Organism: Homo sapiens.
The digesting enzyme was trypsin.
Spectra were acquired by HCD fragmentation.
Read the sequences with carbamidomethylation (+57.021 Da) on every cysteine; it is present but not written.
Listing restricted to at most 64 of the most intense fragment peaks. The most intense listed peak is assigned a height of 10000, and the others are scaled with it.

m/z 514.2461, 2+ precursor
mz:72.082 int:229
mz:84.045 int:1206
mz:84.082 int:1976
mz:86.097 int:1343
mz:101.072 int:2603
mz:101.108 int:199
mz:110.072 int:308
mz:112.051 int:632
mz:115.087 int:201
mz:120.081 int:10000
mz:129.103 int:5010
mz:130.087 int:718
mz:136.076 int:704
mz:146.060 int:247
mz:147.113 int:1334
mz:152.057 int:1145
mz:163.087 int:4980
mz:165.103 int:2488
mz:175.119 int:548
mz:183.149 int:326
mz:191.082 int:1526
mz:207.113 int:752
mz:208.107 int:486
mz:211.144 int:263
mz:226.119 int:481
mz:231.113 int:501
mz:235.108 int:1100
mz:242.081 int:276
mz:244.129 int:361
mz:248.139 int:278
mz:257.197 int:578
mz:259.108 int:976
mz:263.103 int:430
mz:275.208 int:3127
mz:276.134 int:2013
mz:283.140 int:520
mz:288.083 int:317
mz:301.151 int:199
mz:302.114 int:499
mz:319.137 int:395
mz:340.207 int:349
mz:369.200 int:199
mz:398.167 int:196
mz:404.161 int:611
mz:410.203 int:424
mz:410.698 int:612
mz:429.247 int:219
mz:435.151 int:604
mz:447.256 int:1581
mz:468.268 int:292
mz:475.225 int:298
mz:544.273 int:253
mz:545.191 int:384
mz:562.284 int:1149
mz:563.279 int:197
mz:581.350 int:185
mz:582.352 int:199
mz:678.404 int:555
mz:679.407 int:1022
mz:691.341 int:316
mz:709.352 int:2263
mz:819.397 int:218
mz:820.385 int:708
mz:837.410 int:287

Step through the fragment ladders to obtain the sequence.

Precursor at m/z 514.2461 and 2+, hence neutral mass 1026.478 Da.

The y ions, taken from the C-terminus, build up from water plus a proton (19.018):
y1 147.113: +128.095 = K
y2 275.208: +128.095 = K
y4 447.256: +172.048 = a gap that could be D + G
y5 562.284: +115.028 = D
y6 709.352: +147.068 = F
y7 837.410: +128.058 = Q
Mass difference, last y ion to MH+: 190.07 = F with the terminal +43.01

The b ions, taken from the N-terminus, build up from a proton (1.007):
b1 191.082: +190.075 = F with the terminal +43.01
b2 319.137: +128.055 = Q

These singly charged ions give only part of the sequence: [+43.0058]-FQFD[172.048 Da]KK.

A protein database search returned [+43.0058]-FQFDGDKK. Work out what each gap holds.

172.048 = GD (calculated 172.048)
The whole peptide comes to 1026.477 Da, against 1026.478 measured.

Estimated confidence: 99%
Marked peaks: [(147.113, "y1"), (275.208, "y2"), (447.256, "y4"), (562.284, "y5"), (709.352, "y6"), (837.410, "y7"), (191.082, "b1"), (319.137, "b2"), (129.103, "y1-H2O"), (130.087, "y1-NH3"), (257.197, "y2-H2O"), (429.247, "y4-H2O"), (544.273, "y5-H2O"), (691.341, "y6-H2O"), (819.397, "y7-H2O"), (820.385, "y7-NH3"), (410.203, "y7-H2O^2"), (410.698, "y7-NH3^2"), (302.114, "b2-NH3"), (163.087, "a1"), (235.108, "int. FD-CO"), (244.129, "int. DK"), (248.139, "int. QF-CO"), (263.103, "int. FD"), (276.134, "int. QF"), (288.083, "int. DGD"), (301.151, "int. GDK"), (435.151, "int. FDGD"), (84.045, "imm. Q-NH3"), (84.082, "imm. K-NH3"), (101.072, "imm. Q"), (101.108, "imm. K"), (120.081, "imm. F")]